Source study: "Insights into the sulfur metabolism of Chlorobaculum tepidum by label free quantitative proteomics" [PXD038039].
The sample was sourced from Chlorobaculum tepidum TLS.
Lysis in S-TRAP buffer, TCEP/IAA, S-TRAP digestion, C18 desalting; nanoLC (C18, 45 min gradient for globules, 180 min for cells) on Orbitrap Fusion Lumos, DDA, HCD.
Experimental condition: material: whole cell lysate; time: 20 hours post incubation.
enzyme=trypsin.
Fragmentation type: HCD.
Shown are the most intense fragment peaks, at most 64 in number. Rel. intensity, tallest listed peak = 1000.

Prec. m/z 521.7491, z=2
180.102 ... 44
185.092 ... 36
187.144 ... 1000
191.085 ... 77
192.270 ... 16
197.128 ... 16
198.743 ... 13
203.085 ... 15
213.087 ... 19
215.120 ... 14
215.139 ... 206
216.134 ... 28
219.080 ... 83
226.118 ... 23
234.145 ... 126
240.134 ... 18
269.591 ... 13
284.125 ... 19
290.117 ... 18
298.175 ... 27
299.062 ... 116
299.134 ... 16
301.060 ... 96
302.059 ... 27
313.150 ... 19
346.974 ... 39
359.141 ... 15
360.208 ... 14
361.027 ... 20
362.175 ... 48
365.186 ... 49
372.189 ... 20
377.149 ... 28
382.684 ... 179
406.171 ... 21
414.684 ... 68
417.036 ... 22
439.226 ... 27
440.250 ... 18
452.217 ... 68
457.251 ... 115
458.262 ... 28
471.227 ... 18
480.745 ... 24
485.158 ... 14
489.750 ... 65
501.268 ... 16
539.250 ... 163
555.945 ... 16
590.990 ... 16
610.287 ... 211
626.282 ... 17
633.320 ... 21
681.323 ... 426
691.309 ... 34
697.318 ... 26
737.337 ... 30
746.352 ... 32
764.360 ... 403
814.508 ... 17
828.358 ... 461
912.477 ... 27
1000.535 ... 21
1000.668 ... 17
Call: TLM(ox)AASSMSK, probability 0.99
Monoisotopic mass: 1041.4835 Da
Precursor mass error: +0.2 ppm
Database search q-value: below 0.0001
Protein's organism: Chlorobaculum tepidum
Measured neutral mass: 1041.484 Da
Residues whose order the peaks leave open: S9-K10
Peak assignments:
180.102 ... 44 <?>
185.092 ... 36 <?>
187.144 ... 1000 <a2>
191.085 ... 77 <internal-M(ox)A-CO>
192.270 ... 16 <?>
197.128 ... 16 <b2-H2O>
198.743 ... 13 <?>
203.085 ... 15 <?>
213.087 ... 19 <?>
215.120 ... 14 <?>
215.139 ... 206 <b2>
216.134 ... 28 <y2-H2O>
219.080 ... 83 <internal-M(ox)A>
226.118 ... 23 <?>
234.145 ... 126 <y2>
240.134 ... 18 <?>
269.591 ... 13 <?>
284.125 ... 19 <?>
290.117 ... 18 <internal-M(ox)AA>
298.175 ... 27 <b3-CH4SO>
299.062 ... 116 <?>
299.134 ... 16 <?>
301.060 ... 96 <?>
302.059 ... 27 <?>
313.150 ... 19 <?>
346.974 ... 39 <?>
359.141 ... 15 <?>
360.208 ... 14 <?>
361.027 ... 20 <?>
362.175 ... 48 <b3>
365.186 ... 49 <y3>
372.189 ... 20 <?>
377.149 ... 28 <internal-M(ox)AAS>
382.684 ... 179 <y8-CH4SO^2>
406.171 ... 21 <y8-NH3^2>
414.684 ... 68 <y8^2>
417.036 ... 22 <?>
439.226 ... 27 <y9-CH4SO^2>
440.250 ... 18 <b5-CH4SO>
452.217 ... 68 <y4>
457.251 ... 115 <?>
458.262 ... 28 <?>
471.227 ... 18 <y9^2>
480.745 ... 24 <?>
485.158 ... 14 <?>
489.750 ... 65 <precursor-CH4SO^2>
501.268 ... 16 <?>
539.250 ... 163 <y5>
555.945 ... 16 <?>
590.990 ... 16 <?>
610.287 ... 211 <y6>
626.282 ... 17 <?>
633.320 ... 21 <?>
681.323 ... 426 <y7>
691.309 ... 34 <?>
697.318 ... 26 <?>
737.337 ... 30 <?>
746.352 ... 32 <?>
764.360 ... 403 <y8-CH4SO>
814.508 ... 17 <?>
828.358 ... 461 <y8>
912.477 ... 27 <?>
1000.535 ... 21 <?>
1000.668 ... 17 <?>